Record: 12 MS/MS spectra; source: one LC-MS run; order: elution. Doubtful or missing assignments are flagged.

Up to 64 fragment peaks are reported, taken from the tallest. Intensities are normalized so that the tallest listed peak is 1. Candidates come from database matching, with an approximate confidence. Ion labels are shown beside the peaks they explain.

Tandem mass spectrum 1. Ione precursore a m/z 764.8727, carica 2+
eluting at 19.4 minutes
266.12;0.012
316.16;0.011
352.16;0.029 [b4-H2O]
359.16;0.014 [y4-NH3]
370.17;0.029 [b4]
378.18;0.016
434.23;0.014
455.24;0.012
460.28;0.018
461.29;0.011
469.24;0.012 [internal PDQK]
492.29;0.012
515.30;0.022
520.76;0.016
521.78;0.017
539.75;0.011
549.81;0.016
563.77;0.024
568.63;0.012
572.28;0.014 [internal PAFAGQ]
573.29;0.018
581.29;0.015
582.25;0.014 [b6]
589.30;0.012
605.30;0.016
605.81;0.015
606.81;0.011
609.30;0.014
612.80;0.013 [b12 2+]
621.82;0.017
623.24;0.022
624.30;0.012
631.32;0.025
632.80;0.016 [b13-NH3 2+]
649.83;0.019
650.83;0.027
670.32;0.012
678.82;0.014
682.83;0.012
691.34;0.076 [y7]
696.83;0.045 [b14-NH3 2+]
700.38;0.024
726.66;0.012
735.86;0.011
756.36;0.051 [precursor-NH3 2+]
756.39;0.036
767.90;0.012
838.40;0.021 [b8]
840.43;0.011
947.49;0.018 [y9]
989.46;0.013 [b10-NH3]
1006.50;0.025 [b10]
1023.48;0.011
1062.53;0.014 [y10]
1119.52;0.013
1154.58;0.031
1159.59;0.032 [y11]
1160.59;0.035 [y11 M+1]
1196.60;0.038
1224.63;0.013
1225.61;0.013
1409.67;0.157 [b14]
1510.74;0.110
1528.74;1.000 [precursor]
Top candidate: APNSPDQKPAFAGQT
Estimated confidence: high
Precursor error: -0.6 ppm; Organism: Caulobacter vibrioides

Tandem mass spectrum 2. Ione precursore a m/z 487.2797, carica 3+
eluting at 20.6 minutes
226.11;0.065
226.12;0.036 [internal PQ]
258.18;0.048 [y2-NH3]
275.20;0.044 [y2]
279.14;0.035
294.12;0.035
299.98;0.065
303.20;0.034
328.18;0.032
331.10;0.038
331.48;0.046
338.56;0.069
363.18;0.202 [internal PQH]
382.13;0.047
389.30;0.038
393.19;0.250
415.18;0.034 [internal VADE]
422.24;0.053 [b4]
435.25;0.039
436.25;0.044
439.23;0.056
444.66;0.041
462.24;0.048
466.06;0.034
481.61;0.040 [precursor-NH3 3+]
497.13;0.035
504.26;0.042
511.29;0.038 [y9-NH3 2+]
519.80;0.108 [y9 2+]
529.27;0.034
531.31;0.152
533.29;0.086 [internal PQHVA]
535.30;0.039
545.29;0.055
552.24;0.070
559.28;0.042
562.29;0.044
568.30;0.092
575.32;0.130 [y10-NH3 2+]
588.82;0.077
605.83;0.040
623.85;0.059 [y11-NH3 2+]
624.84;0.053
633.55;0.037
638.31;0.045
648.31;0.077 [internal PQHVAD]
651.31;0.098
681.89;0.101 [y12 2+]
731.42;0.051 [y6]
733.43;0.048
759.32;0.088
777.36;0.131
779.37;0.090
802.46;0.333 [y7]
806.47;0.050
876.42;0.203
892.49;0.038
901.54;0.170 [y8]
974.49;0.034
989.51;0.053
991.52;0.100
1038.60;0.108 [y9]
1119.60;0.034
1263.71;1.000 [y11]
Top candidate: PVPQHVADEVIKK
Estimated confidence: high
Precursor error: -1.5 ppm; Organism: Caulobacter vibrioides

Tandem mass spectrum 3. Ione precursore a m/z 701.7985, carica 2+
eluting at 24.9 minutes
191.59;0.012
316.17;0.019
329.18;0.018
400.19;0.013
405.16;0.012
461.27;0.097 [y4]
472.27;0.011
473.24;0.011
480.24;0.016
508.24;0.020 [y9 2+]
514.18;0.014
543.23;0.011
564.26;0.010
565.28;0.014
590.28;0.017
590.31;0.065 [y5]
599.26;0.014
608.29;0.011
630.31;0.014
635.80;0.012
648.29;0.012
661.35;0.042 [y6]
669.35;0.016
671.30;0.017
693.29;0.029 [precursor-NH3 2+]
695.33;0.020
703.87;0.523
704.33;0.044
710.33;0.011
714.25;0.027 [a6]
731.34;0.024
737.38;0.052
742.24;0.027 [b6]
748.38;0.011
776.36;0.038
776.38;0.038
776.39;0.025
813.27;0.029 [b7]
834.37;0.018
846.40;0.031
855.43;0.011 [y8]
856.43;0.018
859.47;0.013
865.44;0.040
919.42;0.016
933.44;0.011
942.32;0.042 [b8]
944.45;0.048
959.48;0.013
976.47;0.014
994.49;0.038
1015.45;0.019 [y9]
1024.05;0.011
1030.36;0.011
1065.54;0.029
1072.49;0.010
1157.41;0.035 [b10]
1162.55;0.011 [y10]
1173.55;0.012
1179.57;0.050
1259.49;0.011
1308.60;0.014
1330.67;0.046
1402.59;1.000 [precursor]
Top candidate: C[Pyro-carbamidomethyl]PFC[Carbamidomethyl]GHAESQVK
Estimated confidence: low

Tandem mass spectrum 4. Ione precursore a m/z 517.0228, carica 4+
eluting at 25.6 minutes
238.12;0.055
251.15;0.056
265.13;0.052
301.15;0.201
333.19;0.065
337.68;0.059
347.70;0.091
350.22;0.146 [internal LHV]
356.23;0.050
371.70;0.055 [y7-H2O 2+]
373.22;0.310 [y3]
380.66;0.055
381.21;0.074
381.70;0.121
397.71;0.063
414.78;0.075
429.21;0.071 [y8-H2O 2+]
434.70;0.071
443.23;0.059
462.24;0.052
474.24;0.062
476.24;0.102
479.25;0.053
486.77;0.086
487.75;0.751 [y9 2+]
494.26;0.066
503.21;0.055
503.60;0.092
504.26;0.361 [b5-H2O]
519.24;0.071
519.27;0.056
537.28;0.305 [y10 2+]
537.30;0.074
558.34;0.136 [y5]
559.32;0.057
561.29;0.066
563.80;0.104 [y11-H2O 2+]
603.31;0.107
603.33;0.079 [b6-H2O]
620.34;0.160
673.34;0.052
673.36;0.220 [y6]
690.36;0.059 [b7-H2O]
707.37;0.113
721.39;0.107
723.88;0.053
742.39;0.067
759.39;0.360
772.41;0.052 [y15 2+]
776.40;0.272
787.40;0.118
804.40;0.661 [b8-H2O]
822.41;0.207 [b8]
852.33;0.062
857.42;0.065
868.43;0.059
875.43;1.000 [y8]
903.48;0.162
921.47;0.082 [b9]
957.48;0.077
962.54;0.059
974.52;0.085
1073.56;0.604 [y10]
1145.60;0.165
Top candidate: EAALHVSNVAVVDSN[Deamidated]GKPTR
Estimated confidence: fairly high
Precursor error: +1.0 ppm; Organism: Caulobacter vibrioides

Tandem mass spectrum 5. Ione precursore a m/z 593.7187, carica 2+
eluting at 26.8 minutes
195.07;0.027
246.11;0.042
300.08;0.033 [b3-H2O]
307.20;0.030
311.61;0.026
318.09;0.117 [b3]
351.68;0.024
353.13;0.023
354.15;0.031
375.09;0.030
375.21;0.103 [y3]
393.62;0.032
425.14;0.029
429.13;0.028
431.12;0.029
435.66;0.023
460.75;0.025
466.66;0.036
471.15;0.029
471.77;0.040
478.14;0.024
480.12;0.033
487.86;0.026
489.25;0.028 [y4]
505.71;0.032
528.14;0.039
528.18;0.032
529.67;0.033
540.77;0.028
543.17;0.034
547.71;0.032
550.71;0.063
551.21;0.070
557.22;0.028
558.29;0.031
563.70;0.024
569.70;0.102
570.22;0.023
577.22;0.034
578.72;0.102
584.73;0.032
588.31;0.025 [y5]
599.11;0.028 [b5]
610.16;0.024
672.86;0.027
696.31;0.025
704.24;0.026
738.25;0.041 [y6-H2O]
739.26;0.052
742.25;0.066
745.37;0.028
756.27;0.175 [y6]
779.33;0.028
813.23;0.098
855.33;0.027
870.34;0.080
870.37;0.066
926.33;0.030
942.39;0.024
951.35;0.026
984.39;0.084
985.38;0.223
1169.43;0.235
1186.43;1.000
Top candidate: SDDLDVNPMK with an iron(III) ion in place of three protons (+52.911 Da); the site is not settled
Estimated confidence: low

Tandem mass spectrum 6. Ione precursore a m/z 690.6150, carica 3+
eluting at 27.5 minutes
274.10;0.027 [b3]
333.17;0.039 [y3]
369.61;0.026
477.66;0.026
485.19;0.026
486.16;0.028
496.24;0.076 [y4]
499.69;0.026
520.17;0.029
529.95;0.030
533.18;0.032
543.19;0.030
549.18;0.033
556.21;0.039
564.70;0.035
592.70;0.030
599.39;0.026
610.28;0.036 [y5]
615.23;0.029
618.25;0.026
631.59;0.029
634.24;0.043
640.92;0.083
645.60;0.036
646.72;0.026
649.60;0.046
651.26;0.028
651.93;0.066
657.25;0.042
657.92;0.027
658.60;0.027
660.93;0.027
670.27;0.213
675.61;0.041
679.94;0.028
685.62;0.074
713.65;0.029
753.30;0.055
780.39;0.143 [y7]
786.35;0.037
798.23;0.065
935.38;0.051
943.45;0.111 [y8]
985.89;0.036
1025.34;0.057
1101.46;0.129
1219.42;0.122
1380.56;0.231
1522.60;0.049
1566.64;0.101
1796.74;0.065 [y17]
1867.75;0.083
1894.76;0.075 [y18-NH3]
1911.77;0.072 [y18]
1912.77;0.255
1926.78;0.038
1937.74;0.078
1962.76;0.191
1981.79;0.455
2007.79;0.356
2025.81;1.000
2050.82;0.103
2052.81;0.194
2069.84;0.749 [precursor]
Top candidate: TGDTEGGAVQGTYGLNYGEK plus an iron(III) ion in place of three protons (+52.911 Da), site not determined
Estimated confidence: low

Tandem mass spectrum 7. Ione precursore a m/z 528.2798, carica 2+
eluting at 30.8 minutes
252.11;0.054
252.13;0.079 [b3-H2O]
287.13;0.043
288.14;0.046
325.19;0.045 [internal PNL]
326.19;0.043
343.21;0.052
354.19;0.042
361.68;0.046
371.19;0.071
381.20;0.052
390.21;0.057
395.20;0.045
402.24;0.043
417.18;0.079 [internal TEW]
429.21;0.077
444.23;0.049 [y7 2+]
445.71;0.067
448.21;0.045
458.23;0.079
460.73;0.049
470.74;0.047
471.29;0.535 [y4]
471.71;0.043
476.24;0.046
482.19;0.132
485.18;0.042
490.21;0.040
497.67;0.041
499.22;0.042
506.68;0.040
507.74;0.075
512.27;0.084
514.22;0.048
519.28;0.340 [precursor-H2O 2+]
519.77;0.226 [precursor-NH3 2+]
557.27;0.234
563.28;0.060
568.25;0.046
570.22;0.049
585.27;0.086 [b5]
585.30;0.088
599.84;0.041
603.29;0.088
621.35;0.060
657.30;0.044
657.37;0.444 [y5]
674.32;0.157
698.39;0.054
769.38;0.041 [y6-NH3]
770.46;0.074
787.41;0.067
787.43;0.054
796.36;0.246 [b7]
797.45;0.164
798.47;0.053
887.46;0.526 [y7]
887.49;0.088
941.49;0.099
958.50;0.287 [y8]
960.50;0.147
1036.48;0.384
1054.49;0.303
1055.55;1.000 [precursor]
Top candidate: PATEWPNLK
Estimated confidence: high
Precursor error: +0.3 ppm; Organism: Caulobacter vibrioides

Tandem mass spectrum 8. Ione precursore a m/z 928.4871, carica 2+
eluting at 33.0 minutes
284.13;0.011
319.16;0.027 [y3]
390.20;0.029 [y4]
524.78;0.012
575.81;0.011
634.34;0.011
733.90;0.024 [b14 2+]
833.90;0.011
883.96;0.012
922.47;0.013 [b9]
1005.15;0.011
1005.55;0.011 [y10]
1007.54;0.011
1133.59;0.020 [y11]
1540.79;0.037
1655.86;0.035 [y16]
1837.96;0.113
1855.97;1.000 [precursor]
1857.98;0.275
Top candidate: TVISANHQANLFAVAN[Deamidated]GK
Estimated confidence: medium

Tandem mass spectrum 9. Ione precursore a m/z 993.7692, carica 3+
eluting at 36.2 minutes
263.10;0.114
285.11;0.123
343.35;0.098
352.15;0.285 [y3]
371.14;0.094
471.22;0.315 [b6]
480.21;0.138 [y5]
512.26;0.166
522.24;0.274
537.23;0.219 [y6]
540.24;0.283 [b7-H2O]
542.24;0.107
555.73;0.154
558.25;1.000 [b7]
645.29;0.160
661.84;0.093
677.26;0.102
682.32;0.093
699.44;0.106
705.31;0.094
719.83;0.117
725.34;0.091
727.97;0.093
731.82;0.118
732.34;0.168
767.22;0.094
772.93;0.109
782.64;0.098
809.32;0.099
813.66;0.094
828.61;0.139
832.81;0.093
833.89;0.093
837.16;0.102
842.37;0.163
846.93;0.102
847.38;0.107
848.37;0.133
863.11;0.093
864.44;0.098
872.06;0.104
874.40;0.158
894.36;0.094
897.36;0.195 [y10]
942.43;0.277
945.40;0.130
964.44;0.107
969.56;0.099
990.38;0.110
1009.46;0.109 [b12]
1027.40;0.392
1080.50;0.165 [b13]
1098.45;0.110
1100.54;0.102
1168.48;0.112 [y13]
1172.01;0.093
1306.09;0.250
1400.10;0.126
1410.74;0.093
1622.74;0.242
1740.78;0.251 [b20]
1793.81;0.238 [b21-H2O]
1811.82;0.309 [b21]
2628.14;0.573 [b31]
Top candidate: GSTGPASPDAPAASANPYAGAAAEGDSTGGAFDA
Estimated confidence: fairly high
Precursor error: +1.9 ppm; Organism: Caulobacter vibrioides

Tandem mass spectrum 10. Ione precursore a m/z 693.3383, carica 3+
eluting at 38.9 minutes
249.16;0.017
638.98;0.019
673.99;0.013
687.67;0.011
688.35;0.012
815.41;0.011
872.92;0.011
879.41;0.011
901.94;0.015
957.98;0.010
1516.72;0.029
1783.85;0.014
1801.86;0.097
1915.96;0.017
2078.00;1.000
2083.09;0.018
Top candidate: unknown

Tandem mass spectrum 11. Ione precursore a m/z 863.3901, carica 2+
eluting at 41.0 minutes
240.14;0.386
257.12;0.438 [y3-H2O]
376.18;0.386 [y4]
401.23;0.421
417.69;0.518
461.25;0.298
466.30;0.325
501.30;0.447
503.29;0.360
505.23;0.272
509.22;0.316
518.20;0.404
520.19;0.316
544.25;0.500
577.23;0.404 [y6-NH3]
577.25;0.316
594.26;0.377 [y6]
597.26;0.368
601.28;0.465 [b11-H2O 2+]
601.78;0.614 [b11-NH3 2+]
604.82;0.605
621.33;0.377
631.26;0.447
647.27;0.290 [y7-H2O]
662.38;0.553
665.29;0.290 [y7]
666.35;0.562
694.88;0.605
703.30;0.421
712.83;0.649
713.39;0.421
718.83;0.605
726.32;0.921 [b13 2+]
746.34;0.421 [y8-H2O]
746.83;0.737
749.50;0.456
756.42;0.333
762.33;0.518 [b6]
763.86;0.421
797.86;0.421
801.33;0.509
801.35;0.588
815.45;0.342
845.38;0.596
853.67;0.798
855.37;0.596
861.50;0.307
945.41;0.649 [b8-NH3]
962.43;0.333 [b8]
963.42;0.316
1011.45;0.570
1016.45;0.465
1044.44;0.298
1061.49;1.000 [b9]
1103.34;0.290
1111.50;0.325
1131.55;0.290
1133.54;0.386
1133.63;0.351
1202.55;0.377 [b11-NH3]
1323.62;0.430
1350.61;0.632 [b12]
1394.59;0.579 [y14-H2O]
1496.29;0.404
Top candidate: K[Carbamidomethyl]QDDFAAEVASMTGQA
Estimated confidence: very low
Other candidates: [Carbamidomethyl]-KQDDFAAEVASMTGQA, very low
Too few site-determining ions to place the modification firmly.

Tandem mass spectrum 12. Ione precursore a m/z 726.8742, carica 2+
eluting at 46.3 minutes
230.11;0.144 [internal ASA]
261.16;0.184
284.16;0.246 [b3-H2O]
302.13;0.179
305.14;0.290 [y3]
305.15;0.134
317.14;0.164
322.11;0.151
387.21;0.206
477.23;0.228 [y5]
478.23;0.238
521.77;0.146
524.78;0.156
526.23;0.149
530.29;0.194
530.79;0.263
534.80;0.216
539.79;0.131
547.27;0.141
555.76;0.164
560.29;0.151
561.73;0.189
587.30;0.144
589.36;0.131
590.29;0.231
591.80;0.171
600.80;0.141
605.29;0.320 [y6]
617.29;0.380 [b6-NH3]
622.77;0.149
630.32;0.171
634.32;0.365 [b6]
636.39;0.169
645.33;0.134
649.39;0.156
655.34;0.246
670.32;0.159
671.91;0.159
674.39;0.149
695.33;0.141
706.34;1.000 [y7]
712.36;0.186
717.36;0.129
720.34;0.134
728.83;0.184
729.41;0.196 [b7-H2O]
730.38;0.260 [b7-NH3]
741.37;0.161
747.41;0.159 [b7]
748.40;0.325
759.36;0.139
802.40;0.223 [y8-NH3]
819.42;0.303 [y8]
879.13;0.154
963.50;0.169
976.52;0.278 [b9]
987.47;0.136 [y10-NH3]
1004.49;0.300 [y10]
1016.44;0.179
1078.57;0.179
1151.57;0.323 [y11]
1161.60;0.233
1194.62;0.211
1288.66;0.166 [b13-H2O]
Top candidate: STLFNALTQTASAQ
Estimated confidence: high
Precursor error: +5.7 ppm; Organism: Caulobacter vibrioides

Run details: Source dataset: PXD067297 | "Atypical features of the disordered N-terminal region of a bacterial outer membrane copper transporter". The sample was sourced from Caulobacter vibrioides NA1000. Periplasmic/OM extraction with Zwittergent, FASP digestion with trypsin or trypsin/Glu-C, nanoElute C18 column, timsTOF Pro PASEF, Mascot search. Conditions of this sample: strain: NA1000; medium: PYE. The protease used was trypsin. Mass spectrometer: timsTOF Pro.